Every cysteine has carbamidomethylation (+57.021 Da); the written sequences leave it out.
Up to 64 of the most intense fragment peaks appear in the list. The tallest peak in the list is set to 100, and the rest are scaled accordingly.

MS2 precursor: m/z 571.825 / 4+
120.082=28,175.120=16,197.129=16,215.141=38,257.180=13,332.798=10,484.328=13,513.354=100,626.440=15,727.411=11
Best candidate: ELINFTLHYIADLDIPIKR, 0.60
Precursor neutral mass: 2283.271 Da
Fragment assignments: 175.120: y1; 513.354: y4; 257.180: y4++; 626.440: y5; 727.411: y12++; 215.141: a2; 120.082: imm F

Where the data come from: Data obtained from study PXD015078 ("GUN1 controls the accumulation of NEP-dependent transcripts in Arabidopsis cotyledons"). The sample was prepared from Arabidopsis thaliana. Recorded for this sample: strain: Col-0; genotype: wild type; material: seedlings (cotyledons); treatment: lincomycin; time: 6 days after sowing; extract: soluble protein fraction. Proteins were cut into peptides with trypsin. Data were collected on Q Exactive.